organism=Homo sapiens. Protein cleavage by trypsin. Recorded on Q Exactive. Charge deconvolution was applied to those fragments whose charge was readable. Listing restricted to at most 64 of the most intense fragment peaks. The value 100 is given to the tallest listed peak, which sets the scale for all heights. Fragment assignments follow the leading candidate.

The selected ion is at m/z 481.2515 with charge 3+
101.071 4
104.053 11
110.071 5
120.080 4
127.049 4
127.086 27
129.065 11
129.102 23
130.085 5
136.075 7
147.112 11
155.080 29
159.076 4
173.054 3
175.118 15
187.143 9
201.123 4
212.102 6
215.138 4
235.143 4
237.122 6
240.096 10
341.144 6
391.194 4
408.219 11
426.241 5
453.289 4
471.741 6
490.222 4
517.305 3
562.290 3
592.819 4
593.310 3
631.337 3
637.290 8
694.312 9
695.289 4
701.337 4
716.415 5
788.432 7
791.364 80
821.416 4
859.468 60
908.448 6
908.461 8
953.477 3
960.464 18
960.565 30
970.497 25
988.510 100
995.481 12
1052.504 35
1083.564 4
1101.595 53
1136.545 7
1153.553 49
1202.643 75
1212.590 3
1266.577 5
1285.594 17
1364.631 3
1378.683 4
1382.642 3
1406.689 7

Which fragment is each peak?
* 175.118 = y1 +R
* 788.432 = y6
* 859.468 = y7 +A
* 988.510 = y8 +E
* 1101.595 = y9 +L
* 1202.643 = y10 +T
* 240.096 = b2 +[-17.0265]-QQ
* 341.144 = b3 +T
* 970.497 = y8-H2O
* 592.819 = y10-H2O^2
* 593.310 = y10-NH3^2
* 212.102 = a2
* 187.143 = internal TL-CO
* 215.138 = internal TL
* 101.071 = imm. Q

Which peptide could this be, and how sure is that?
[-17.0265]-QQTLEAEEAKRR (99%)

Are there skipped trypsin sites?
The sequence shows 2: after K10 and R11.

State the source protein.
Drebrin (DBN1, Q16643), residues 239 to 250.